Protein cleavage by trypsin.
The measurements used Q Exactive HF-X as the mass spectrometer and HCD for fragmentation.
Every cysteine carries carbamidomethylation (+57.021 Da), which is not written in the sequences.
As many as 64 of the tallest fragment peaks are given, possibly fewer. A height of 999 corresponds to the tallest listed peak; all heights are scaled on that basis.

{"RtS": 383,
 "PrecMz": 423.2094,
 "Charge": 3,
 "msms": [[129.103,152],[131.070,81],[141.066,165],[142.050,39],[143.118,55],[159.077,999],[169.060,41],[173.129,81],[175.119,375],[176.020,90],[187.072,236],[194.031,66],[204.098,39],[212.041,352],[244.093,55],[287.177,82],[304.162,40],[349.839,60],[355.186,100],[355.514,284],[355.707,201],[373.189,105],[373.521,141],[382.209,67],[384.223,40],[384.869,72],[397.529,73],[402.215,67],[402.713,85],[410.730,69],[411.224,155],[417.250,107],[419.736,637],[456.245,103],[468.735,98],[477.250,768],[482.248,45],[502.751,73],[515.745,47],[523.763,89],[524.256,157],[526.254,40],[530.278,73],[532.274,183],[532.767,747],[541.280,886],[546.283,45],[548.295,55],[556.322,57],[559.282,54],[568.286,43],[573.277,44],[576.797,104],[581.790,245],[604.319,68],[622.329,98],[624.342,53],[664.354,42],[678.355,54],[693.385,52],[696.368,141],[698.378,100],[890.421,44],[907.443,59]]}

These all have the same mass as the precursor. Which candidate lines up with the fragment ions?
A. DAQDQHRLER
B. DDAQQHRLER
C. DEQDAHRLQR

A, sequence DAQDQHRLER. Matched ions (b and y): 10 for A, 7 for B and 2 for C.

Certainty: 0.99
Ion assignments: 159.077 (a2), 169.060 (b2-H2O), 175.119 (y1), 187.072 (b2), 244.093 (internal QD), 287.177 (y4++), 304.162 (y2), 355.707 (y5++), 384.869 (y9+++), 410.730 (y6-H2O++), 411.224 (y6-NH3++), 417.250 (y3), 419.736 (y6++), 468.735 (y7-NH3++), 477.250 (y7++), 532.274 (y8-H2O++), 532.767 (y8-NH3++), 541.280 (y8++), 556.322 (y4-NH3), 568.286 (y9-NH3++), 576.797 (y9++), 693.385 (y5-NH3)